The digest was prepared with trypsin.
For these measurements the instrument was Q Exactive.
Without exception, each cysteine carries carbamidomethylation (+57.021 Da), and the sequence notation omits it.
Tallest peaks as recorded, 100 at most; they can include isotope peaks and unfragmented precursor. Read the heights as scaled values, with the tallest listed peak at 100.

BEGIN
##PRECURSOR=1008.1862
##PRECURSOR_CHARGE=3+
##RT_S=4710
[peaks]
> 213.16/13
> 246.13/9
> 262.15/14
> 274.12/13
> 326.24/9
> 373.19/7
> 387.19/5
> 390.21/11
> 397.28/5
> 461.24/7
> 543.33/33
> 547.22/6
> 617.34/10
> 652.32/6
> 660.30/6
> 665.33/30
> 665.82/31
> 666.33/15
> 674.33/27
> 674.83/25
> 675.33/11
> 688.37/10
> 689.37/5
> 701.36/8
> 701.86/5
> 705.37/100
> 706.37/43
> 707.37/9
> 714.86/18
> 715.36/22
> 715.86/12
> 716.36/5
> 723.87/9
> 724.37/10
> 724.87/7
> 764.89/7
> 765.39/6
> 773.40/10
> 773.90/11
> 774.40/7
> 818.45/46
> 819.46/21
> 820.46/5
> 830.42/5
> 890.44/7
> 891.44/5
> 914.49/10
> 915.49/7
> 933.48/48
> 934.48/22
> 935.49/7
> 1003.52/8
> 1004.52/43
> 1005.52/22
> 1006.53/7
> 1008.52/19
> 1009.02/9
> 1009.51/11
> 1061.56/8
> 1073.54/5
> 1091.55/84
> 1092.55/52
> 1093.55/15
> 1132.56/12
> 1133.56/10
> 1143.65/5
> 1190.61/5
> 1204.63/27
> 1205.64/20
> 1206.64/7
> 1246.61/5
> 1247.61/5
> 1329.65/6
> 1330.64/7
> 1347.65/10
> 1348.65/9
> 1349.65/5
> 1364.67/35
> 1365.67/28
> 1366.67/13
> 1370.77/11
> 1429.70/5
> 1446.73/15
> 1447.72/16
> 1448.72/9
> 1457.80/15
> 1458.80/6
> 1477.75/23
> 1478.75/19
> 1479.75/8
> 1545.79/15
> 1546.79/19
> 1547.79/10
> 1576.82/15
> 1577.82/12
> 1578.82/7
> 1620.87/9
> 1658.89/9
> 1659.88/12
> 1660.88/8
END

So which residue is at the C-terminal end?
That is arginine (R).

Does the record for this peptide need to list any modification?
None.

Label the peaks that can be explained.
262.15 → y2 +SR
461.24 → y4 +AQ
705.37 → y6 +PF
818.45 → y7 +L
933.48 → y8 +D
1004.52 → y9 +A
1091.55 → y10 +S
1204.63 → y11 +I
1364.67 → y12 +C
1477.75 → y13 +L
1576.82 → y14 +V
1447.72 → y26 2+
390.21 → b3 +KFN
617.34 → b5 +QV
890.44 → b8 +ASD
1003.52 → b9 +L
1132.56 → b10 +E
1246.61 → b11 +N
1347.65 → b12 +T
674.33 → b12 2+
1446.73 → b13 +V
723.87 → b13 2+
1545.79 → b14 +V
773.40 → b14 2+
1658.89 → b15 +L
1073.54 → y10-H2O
373.19 → b3-NH3
1329.65 → b12-H2O
665.33 → b12-H2O 2+
665.82 → b12-NH3 2+
1429.70 → b13-NH3
714.86 → b13-H2O 2+
715.36 → b13-NH3 2+
764.89 → b14-NH3 2+
213.16 → internal VL
246.13 → internal LC-CO
274.12 → internal LC
387.19 → internal ASDL
666.33 → b12-NH3 2+ M+1
674.83 → b12 2+ M+1
675.33 → b12 2+ M+2
706.37 → y6 M+1
707.37 → y6 M+2
715.86 → b13-NH3 2+ M+1
716.36 → b13-NH3 2+ M+2
724.37 → b13 2+ M+1
724.87 → b13 2+ M+2
765.39 → b14-NH3 2+ M+1
773.90 → b14 2+ M+1
774.40 → b14 2+ M+2
819.46 → y7 M+1
820.46 → y7 M+2
891.44 → b8 M+1
934.48 → y8 M+1
935.49 → y8 M+2
1005.52 → y9 M+1
1006.53 → y9 M+2
1092.55 → y10 M+1
1093.55 → y10 M+2
1133.56 → b10 M+1
1205.64 → y11 M+1
1206.64 → y11 M+2
1247.61 → b11 M+1
1330.64 → b12-H2O M+1
1348.65 → b12 M+1
1349.65 → b12 M+2
1365.67 → y12 M+1
1366.67 → y12 M+2
1478.75 → y13 M+1
1479.75 → y13 M+2
1546.79 → b14 M+1
1547.79 → b14 M+2
1577.82 → y14 M+1
1578.82 → y14 M+2
1659.88 → b15 M+1
1660.88 → b15 M+2

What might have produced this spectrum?
KFNQVASDLENTVVLCISADLPFAQSR
How sure: near certain
Could also be: none in contention

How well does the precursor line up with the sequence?
By calculation the m/z is 1008.1816, which means an error of +4.6 ppm.

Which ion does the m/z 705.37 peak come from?
The peak at m/z 705.37 is assigned to y6, which represents the last 6 residues (PFAQSR), charge 1+.